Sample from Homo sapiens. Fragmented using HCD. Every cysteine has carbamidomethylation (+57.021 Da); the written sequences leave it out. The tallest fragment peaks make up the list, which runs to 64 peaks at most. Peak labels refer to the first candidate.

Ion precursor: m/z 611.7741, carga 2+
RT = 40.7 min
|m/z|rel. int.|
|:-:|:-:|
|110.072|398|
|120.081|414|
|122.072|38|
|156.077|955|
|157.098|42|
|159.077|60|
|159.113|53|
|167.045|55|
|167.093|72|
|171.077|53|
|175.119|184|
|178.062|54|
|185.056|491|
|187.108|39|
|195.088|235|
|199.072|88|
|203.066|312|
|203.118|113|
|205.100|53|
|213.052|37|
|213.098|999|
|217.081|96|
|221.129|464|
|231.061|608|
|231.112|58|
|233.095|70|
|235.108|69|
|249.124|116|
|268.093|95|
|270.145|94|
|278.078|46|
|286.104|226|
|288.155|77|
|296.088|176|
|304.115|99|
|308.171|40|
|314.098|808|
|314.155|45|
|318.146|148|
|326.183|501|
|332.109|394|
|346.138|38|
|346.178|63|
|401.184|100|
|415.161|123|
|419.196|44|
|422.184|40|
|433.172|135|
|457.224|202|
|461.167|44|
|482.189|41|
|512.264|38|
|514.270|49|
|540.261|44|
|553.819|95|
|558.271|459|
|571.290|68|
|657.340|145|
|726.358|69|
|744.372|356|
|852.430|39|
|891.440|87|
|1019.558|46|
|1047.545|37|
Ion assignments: {"y1 +H": 156.077, "y2 +G": 213.098, "y3 +L": 326.183, "y4 +M": 457.224, "y5 +T": 558.271, "y6 +V": 657.340, "y7 +S": 744.372, "y8 +F": 891.440, "b2 +DD": 231.061, "b3 +T": 332.109, "y2-H2O": 195.088, "y3-H2O": 308.171, "y5-H2O": 540.261, "y7-H2O": 726.358, "b2-H2O": 213.052, "b3-H2O": 314.098, "b4-H2O": 461.167, "a2": 203.066, "a3": 304.115, "int. SV-CO": 159.113, "int. SV": 187.108, "int. DT-H2O": 199.072, "int. TM-CO": 205.100, "int. DT": 217.081, "int. TF-CO": 221.129, "int. TF-H2O": 231.112, "int. TM": 233.095, "int. FS": 235.108, "int. TF": 249.124, "int. SVT-H2O": 270.145, "int. SVT": 288.155, "int. TML": 346.178, "int. SVTM": 419.196, "imm(H)": 110.072, "imm(F)": 120.081}
Likeliest peptide: DDTFSVTMLGH
Confidence: almost certain, 99%
Elemental formula: C52H79N13O19S | Intensity explained: 76% | Backbone bonds with an ion: 9 of 10 | Observed mass: 1221.534 Da | Order not fixed by the main ion series: none